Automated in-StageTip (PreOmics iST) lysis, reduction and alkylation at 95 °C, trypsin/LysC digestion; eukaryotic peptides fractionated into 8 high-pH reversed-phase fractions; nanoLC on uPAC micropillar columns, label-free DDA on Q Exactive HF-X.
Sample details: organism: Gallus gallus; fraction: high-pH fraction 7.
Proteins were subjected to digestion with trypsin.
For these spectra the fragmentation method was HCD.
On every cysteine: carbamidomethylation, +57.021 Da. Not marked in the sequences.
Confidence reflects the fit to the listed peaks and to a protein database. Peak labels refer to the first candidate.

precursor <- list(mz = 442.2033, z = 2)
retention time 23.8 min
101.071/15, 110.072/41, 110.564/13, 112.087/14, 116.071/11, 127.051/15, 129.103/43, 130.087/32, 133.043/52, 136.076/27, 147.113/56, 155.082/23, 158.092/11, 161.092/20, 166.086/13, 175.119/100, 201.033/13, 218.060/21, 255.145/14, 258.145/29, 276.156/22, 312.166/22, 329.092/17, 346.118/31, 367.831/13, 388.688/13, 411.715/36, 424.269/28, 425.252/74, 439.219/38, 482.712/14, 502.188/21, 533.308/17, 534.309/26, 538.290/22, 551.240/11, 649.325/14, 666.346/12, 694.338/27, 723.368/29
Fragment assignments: y1 147.11 | a1 133.04 | y1-H2O 129.10 | y3 439.22 | y1-NH3 130.09 | b3 346.12 | y6 723.37 | y2-H2O 258.15 | Y immonium 136.08 | y2 276.16 | y4 538.29 | b2 218.06 | b3-NH3 329.09 | Q immonium 101.07 | y5-NH3 649.33 | y5 666.35
Sequences that fit:
* CGQVYEK (prob. 99%)
Modified residues: only the fixed ones | Molecular formula: C37H58N10O13S | Intensity explained: 44% | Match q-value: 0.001 | Species: Gallus gallus | Residues whose order the peaks leave open: none